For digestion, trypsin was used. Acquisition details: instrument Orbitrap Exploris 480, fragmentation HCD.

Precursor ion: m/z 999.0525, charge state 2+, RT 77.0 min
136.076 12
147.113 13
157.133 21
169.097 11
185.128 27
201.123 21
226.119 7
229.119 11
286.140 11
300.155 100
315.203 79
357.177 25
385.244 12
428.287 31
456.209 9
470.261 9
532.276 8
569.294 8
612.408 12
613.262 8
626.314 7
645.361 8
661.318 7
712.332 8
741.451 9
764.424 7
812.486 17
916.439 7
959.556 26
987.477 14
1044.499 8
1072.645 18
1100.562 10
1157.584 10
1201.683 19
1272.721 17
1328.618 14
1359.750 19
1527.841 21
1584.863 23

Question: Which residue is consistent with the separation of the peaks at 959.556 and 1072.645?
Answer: The two peaks differ by 113.089; this matches leucine or isoleucine (L/I), residue mass 113.084.

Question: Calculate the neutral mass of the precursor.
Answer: Taking the proton mass 1.00728 off the m/z and then multiplying by 2 gives 1996.090 Da.

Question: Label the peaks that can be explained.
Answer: 300.155 is b3 | 315.203 is y3 | 428.287 is y4 | 185.128 is b2 | 959.556 is y9 | 1584.863 is y16 | 157.133 is a2 | 1527.841 is y15 | 201.123 is y2-NH3 | 1359.750 is y13 | 1201.683 is y11 | 1072.645 is y10 | 812.486 is y8 | 1272.721 is y12 | 147.113 is y1 | 612.408 is y6 | 229.119 is int(LD) | 169.097 is int(PA) | 286.140 is int(DIG) | 470.261 is b5 | 741.451 is y7 | 456.209 is int(PASAE) | 569.294 is int(PASAEL) | 226.119 is int(GPA) | 764.424 is y15 2+

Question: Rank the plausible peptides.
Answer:
  ALDIGPASAELFAEAILPAK, 0.99

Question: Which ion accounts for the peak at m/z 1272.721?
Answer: It is y12 at m/z 1272.721: the last 12 residues (AELFAEAILPAK), charge 1+.

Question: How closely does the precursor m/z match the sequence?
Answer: The computed m/z is 999.0513; the error is therefore +1.2 ppm.

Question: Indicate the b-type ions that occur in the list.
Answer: b2, b3 and b5.

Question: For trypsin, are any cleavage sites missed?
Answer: No missed sites.